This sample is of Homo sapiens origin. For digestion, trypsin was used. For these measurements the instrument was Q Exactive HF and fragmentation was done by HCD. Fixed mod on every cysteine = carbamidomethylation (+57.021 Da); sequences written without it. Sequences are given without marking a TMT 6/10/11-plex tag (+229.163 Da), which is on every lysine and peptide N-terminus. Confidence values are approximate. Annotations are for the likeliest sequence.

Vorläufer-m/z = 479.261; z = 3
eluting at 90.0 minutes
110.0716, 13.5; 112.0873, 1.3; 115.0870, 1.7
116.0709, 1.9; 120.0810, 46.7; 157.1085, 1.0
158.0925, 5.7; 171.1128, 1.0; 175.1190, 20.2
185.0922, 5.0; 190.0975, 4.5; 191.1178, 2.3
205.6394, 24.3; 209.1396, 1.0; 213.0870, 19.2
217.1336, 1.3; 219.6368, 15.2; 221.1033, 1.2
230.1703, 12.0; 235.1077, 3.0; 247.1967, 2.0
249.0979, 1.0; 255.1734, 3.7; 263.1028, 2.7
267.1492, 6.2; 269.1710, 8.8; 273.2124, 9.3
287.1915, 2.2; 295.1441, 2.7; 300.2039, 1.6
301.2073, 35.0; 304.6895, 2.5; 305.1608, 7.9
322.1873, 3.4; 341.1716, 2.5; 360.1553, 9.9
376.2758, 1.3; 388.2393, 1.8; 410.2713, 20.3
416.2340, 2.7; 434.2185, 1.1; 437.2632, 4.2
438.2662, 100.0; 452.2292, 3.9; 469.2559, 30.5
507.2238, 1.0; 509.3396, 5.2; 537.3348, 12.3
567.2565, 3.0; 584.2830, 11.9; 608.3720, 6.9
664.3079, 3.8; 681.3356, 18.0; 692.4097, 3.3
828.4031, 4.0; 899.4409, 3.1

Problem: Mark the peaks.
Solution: [(110.0716, "imm H"), (112.0873, "imm R-NH3"), (120.0810, "imm F"), (157.1085, "y1-H2O"), (158.0925, "y1-NH3"), (171.1128, "VA internal"), (175.1190, "y1"), (185.0922, "PD-CO internal"), (213.0870, "PD internal"), (219.6368, "b2^2"), (230.1703, "whole tag"), (235.1077, "DF-CO internal"), (263.1028, "DF internal"), (267.1492, "FF-CO internal"), (269.1710, "b3^2"), (273.2124, "a1"), (295.1441, "FF internal"), (301.2073, "b1"), (304.6895, "b4^2"), (305.1608, "y2-NH3"), (322.1873, "y2"), (341.1716, "y5^2"), (360.1553, "FPD internal"), (410.2713, "a2"), (438.2662, "b2"), (452.2292, "y3-NH3"), (469.2559, "y3"), (507.2238, "FPDF internal"), (509.3396, "a3"), (537.3348, "b3"), (567.2565, "y4-NH3"), (584.2830, "y4"), (608.3720, "b4"), (664.3079, "y5-NH3"), (681.3356, "y5"), (828.4031, "y6"), (899.4409, "y7")]

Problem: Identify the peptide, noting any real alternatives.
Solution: AHVAFPDFFR [0.99]

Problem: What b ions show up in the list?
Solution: b1, b2, b3 and b4.